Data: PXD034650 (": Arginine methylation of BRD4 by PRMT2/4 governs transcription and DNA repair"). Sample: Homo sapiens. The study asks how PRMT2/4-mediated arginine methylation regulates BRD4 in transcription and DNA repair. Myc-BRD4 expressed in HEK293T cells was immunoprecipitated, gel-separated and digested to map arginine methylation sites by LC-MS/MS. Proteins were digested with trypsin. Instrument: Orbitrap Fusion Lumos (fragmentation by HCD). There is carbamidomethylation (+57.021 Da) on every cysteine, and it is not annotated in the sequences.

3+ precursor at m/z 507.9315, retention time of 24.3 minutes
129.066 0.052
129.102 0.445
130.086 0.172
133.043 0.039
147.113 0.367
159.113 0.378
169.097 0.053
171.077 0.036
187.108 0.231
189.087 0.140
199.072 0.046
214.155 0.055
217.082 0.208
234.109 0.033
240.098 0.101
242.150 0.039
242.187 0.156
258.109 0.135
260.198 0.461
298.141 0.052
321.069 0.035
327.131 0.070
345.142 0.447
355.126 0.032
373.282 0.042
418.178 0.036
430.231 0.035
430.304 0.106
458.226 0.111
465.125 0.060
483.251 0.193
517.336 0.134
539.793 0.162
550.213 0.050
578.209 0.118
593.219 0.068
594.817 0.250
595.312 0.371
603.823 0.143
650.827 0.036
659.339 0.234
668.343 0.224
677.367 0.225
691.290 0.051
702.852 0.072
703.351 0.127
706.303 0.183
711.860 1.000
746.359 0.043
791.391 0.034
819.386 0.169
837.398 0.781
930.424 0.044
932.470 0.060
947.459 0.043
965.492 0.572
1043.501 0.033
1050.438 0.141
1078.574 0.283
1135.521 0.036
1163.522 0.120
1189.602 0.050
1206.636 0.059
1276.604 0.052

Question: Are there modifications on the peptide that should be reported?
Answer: Negative.

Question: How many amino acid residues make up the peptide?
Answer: 13 amino acid residues.

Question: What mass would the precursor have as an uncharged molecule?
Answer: 1520.773 Da, from (m/z − 1.00728) × 3.

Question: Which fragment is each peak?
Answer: y1 147.113; y2 260.198; y3 373.282; y4 430.304; y5 517.336; y6 677.367; y7 837.398; y8 965.492; y8^2+ 483.251; y9 1078.574; y9^2+ 539.793; y10 1206.636; y10^2+ 603.823; y11^2+ 668.343; y12^2+ 711.860; b2 187.108; y1-H2O 129.102; y1-NH3 130.086; y2-H2O 242.187; y7-H2O 819.386; y10-NH3 1189.602; y10-H2O^2+ 594.817; y10-NH3^2+ 595.312; y11-H2O^2+ 659.339; y12-H2O^2+ 702.852; y12-NH3^2+ 703.351; b2-H2O 169.097; b3-H2O 298.141; a2 159.113; int SE-CO 189.087; int SE-H2O 199.072; int QL-CO 214.155; int SE 217.082; int EQ-H2O 240.098; int QL 242.150; int EQ 258.109; int CC 321.069; int SEQ-H2O 327.131; int SEQ 345.142; int CSGI 418.178; int SEQL 458.226; int CCSG 465.125; C(cam) immonium 133.043

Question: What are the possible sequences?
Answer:
#1 VSEQLKCCSGILK: firm, 99%

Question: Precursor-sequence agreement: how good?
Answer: Compared with the calculated m/z (507.9303), the error amounts to +2.4 ppm.

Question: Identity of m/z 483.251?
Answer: Ion: y8^2+. m/z: 483.251. Corresponds to the last 8 residues (KCCSGILK), charge 2+.

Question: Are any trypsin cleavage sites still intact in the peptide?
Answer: Missed cleavages: 1; C-terminal to K6.

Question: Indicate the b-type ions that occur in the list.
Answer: b2.